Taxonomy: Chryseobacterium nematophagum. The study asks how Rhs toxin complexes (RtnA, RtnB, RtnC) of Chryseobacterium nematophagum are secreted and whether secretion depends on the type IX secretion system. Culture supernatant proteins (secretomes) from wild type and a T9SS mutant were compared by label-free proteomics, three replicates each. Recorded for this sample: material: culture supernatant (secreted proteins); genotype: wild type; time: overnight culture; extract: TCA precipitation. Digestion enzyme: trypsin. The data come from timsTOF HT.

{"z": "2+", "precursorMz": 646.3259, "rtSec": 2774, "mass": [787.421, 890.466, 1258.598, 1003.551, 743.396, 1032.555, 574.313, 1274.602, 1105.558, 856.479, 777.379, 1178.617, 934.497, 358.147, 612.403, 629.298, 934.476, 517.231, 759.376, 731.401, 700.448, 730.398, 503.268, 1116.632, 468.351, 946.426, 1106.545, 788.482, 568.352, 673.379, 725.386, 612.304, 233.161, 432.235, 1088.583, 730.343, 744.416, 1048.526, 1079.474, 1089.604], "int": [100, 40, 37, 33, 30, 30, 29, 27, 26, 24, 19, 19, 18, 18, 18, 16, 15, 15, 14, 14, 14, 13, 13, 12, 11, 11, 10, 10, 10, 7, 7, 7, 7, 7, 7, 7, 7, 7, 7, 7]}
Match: WGNFGGVAAAWR (almost certain, 99%)
PTMs: none
Formula: C61H82N18O14
Calculated mass: 1290.6258 Da
Order not fixed by the main ion series: A10-R12
Marked peaks: y8 (787.421) | y5 (574.313) | y11 (1105.558) | y9 (934.497) | b3 (358.147) | y7 (730.398) | y4 (503.268) | y6 (673.379) | y3 (432.235) | y10 (1048.526)